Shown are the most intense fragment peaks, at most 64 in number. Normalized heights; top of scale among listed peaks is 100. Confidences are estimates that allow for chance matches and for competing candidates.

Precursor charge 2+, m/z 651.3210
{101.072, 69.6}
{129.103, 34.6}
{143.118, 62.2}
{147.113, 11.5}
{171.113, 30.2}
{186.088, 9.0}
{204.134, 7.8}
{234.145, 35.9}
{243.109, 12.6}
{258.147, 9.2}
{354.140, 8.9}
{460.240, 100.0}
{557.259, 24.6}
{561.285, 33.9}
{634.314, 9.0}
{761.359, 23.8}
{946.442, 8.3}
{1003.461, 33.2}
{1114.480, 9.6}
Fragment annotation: y4 460.240; immonium Q 101.072; a2 143.118; y2 234.145; y1-H2O 129.103; y5 561.285; y10 1003.461; b2 171.113; y11-H2O^2+ 557.259; y7 761.359; int QGG 243.109; y1 147.113; y11-NH3 1114.480; int QG 186.088; y9 946.442
First choice: AVQGGQAETPESK [0.99]
Modifications: none | Chemical formula: C53H88N16O22 | Monoisotopic mass: 1300.6259 Da | Matched intensity: 93% | Protein match: NAD(P)H-quinone oxidoreductase subunit O, chloroplastic (LOC100500669, C6T2F5) | Location: 34-46

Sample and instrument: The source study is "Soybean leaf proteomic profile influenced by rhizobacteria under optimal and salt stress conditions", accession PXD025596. Taxon: Glycine max. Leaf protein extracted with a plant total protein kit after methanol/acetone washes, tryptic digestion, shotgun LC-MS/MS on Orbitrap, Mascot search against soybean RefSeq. Sample conditions: material: leaf; setting: growth chamber, vermiculite; time: 28 days after planting. The protein sample was treated with trypsin for digestion. These spectra were measured on Q Exactive HF.